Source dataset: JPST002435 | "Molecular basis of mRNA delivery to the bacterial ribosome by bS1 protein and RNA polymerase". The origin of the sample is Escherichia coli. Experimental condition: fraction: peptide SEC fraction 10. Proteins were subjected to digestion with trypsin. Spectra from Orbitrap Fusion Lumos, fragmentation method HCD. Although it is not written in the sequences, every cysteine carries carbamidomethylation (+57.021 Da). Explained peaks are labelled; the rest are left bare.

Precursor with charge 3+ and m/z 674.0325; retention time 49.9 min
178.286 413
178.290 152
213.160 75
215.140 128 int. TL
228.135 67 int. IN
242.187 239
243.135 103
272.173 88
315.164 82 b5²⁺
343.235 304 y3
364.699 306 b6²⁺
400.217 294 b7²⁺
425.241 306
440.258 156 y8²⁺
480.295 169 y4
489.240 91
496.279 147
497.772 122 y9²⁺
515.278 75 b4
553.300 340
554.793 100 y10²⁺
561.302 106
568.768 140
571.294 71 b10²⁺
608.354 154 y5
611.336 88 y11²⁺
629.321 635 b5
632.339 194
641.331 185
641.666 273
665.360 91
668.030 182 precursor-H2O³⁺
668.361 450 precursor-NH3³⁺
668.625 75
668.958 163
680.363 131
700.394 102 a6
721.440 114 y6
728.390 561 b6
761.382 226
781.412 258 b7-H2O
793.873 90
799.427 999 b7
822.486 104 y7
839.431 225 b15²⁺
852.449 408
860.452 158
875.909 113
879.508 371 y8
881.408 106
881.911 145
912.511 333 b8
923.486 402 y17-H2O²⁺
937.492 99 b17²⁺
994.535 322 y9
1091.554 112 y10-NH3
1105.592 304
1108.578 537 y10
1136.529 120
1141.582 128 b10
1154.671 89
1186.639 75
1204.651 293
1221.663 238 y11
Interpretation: RNMINVALNN(deam)GTLQHPVK [near certain]
PTMs: deamidation on N10
Monoisotopic mass: 2019.0684 Da
Cleavages seen: 13 of 17
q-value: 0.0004
Precursor neutral mass: 2019.076 Da